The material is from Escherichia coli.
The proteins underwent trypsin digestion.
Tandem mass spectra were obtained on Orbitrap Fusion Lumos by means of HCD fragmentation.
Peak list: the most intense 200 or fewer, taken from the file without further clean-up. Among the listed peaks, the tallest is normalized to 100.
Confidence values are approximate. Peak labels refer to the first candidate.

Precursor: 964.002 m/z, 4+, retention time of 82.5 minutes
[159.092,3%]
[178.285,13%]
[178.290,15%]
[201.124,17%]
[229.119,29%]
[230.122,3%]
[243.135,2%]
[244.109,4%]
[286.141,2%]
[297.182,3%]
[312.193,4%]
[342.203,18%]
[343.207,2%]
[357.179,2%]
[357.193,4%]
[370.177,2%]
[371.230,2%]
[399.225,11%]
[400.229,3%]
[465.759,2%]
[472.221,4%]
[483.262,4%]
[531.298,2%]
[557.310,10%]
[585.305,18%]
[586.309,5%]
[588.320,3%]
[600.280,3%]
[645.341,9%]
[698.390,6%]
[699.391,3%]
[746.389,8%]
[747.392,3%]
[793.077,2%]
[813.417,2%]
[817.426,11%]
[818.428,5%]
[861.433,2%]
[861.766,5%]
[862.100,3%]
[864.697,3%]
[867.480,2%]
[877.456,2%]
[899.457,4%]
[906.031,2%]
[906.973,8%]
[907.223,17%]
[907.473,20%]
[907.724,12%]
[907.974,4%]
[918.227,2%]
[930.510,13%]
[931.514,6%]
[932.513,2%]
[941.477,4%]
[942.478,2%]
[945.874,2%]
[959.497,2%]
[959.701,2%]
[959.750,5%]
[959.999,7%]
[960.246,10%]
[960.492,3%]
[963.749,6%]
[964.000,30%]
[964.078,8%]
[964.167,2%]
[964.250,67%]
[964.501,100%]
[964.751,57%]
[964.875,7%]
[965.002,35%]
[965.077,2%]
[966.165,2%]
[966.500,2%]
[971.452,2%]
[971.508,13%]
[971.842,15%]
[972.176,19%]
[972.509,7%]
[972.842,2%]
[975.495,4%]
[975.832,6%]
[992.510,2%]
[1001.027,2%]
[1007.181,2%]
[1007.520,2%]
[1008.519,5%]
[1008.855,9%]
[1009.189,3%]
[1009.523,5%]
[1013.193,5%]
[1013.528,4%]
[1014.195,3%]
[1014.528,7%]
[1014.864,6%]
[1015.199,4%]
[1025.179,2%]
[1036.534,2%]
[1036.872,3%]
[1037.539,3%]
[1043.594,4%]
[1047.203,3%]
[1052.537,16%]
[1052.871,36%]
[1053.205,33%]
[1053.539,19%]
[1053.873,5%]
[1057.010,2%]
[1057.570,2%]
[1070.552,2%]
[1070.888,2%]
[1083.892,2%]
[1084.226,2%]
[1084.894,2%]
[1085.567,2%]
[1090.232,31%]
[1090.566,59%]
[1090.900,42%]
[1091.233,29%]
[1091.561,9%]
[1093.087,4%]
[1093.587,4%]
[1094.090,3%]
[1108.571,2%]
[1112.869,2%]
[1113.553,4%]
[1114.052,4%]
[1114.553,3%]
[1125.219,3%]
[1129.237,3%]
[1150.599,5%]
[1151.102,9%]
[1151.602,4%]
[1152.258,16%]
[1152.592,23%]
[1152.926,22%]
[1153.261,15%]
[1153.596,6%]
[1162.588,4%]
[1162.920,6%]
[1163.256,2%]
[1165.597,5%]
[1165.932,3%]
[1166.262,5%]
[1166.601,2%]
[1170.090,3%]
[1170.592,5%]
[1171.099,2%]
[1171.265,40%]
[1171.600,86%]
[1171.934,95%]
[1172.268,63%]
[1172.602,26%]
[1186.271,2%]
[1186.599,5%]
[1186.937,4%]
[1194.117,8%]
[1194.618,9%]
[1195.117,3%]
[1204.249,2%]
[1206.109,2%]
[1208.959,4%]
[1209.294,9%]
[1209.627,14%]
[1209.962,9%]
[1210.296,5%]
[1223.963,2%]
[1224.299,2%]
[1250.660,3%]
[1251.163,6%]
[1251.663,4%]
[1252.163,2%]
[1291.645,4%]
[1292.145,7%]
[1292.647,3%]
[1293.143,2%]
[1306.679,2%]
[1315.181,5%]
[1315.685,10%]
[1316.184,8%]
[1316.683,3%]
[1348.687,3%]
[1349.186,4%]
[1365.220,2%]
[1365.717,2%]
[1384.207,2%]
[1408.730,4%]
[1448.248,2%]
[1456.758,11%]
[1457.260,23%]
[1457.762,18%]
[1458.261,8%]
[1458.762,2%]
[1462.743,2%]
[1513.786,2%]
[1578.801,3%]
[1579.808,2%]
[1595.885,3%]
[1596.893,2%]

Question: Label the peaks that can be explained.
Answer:
  159.092 immonium W
  201.124 a2
  229.119 b2
  230.122 b2 iso1
  243.135 internal-EL
  244.109 internal-GW
  342.203 b3
  343.207 b3 iso1
  357.179 internal-IDQ
  357.193 internal-IGW
  371.230 a4
  399.225 b4
  400.229 b4 iso1
  465.759 y10^2
  472.221 internal-GWID
  531.298 y5
  557.310 a5
  585.305 b5
  586.309 b5 iso1
  588.320 y6
  645.341 y7
  698.390 b6
  699.391 b6 iso1
  746.389 y8
  747.392 y8 iso1
  813.417 b7
  817.426 y9
  818.428 y9 iso1
  861.766 b23^3
  862.100 b23^3 iso1
  906.973 y34^4
  907.223 y34^4 iso1
  907.473 y34^4 iso2
  907.724 y34^4 iso3
  930.510 y10
  931.514 y10 iso1
  932.513 y10 iso2
  941.477 b8
  942.478 b8 iso1
  959.497 precursor-H2O^4
  959.750 precursor-NH3^4
  959.999 precursor-NH3^4 iso1
  960.246 precursor-NH3^4 iso2
  960.492 precursor-NH3^4 iso3
  964.000 precursor^4
  964.250 precursor^4 iso1
  964.501 precursor^4 iso2
  964.751 precursor^4 iso3
  971.508 y28^3
  971.842 y28^3 iso1
  972.176 y28^3 iso2
  972.509 y28^3 iso3
  992.510 y19-NH3^2
  1001.027 y19^2
  1036.534 b28^3
  1036.872 b28^3 iso1
  1043.594 y11
  1052.537 y30^3
  1052.871 y30^3 iso1
  1053.205 y30^3 iso2
  1053.539 y30^3 iso3
  1057.570 y20^2
  1090.232 y31^3
  1090.566 y31^3 iso1
  1090.900 y31^3 iso2
  1091.233 y31^3 iso3
  1093.087 y21^2
  1093.587 y21^2 iso1
  1094.090 y21^2 iso2
  1150.599 y22^2
  1151.102 y22^2 iso1
  1151.602 y22^2 iso2
  1152.258 y32^3
  1152.592 y32^3 iso1
  1152.926 y32^3 iso2
  1153.261 y32^3 iso3
  1171.265 y33^3
  1171.600 y33^3 iso1
  1171.934 y33^3 iso2
  1172.268 y33^3 iso3
  1194.117 y23^2
  1194.618 y23^2 iso1
  1195.117 y23^2 iso2
  1208.959 y34^3
  1209.294 y34^3 iso1
  1209.627 y34^3 iso2
  1209.962 y34^3 iso3
  1250.660 y24^2
  1251.163 y24^2 iso1
  1251.663 y24^2 iso2
  1252.163 y24^2 iso3
  1292.145 b23^2
  1292.647 b23^2 iso1
  1293.143 b23^2 iso2
  1306.679 y25-NH3^2
  1315.181 y25^2
  1315.685 y25^2 iso1
  1316.184 y25^2 iso2
  1316.683 y25^2 iso3
  1448.248 y28-NH3^2
  1456.758 y28^2
  1457.260 y28^2 iso1
  1457.762 y28^2 iso2
  1458.261 y28^2 iso3
  1595.885 y16
  1596.893 y16 iso1

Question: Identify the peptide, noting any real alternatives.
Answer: DLIGWIDQPSVELSN[+0.9840]ALMHHPDINLILATGGPGMVK, probability 98%